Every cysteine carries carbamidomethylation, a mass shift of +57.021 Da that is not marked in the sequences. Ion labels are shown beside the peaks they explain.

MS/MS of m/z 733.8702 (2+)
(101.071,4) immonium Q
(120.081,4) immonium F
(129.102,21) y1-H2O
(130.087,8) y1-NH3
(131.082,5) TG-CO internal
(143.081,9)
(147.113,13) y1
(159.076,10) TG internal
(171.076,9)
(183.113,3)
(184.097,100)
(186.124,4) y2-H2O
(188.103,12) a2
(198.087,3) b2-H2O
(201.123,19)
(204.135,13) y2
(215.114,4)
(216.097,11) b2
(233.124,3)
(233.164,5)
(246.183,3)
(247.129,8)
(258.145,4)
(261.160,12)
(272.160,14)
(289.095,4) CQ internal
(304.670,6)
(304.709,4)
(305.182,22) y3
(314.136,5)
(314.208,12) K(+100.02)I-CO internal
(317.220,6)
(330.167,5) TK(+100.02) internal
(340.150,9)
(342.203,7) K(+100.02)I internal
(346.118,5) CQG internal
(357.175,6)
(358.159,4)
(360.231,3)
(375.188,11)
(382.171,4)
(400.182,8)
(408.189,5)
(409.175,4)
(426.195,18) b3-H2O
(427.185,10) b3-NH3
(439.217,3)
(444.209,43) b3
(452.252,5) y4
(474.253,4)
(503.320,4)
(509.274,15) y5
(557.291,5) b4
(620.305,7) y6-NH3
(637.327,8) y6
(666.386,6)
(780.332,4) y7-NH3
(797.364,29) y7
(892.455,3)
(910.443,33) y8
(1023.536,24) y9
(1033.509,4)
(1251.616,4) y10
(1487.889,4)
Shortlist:
* NTK(+100.02)IICQGFTGK (prob. 0.99)
Modified residues: succinylation on K3
Chemical formula: C63H103N17O21S
Monoisotopic mass: 1465.7235 Da
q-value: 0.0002
Species: Mus musculus
Stretches of unproven order: N1-T2

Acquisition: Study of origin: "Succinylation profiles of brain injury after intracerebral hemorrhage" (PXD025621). The sample was prepared from Mus musculus. Brain tissue lysed in urea buffer with nicotinamide and trichostatin A, trypsin-digested, succinyllysine peptides enriched with antibody beads, C18 ZipTip desalting; EASY-nLC 1200 reverse-phase gradient, Q Exactive HF(-X) data-dependent HCD, label-free quantification. The digest was prepared with trypsin. Instrument and fragmentation method: Q Exactive HF, HCD.